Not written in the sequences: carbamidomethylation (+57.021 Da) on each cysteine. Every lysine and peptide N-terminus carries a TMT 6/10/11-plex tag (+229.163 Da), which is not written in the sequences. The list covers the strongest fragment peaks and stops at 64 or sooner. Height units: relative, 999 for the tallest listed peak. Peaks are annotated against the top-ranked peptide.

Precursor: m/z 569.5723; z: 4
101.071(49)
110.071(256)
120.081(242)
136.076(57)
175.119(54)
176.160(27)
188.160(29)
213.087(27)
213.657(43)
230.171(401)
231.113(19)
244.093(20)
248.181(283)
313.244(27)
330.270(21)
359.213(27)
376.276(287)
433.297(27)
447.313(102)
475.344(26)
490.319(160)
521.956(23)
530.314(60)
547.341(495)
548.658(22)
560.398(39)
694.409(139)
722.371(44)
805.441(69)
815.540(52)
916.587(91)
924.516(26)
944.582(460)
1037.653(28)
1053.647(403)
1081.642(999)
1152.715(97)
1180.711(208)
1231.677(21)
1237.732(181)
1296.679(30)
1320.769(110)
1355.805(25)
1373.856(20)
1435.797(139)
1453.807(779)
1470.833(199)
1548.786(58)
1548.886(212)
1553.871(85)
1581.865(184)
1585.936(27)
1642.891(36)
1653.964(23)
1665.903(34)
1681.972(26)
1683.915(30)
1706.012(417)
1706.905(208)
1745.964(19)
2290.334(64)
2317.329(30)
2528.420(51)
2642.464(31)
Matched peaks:
mz,ion
101.071,immonium Q
110.071,immonium H
120.081,immonium F
230.171,tag ion
244.093,int. DQ
359.213,b1
376.276,y1
490.319,y2
530.314,y3-NH3
547.341,y3
694.409,y4
805.441,y5-NH3
815.540,b3
916.587,a4
944.582,b4
1053.647,a5
1081.642,b5
1152.715,a6
1180.711,b6
1237.732,b7
1320.769,b8-H2O
1435.797,b9-H2O
1453.807,b9
1553.871,a10
1581.865,b10
Sequence: EVKEHVGTDQFGNK
Estimated confidence: confident, 99%
Chemical formula: C92[13C]12H166N23[15N]3O30; Error: +1.1 ppm; Share of listed intensity explained: 71%; Cleavages seen: 11 of 13; From protein: NADH dehydrogenase [ubiquinone] 1 alpha subcomplex assembly factor 2 (NDUFAF2, Q8N183); Residues: 18-31; Protein's organism: Homo sapiens

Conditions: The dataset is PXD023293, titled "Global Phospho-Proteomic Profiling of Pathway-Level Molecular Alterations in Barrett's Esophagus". Derived from Homo sapiens. The sample: material: esophageal biopsy; multiplexed: Barrett's esophagus, paired adjacent normal and non-Barrett's control biopsies. Proteins were subjected to digestion with trypsin. Note that the instrument was Q Exactive HF-X. Processing: isotope clusters collapsed and converted to charge 1; other peaks left as measured.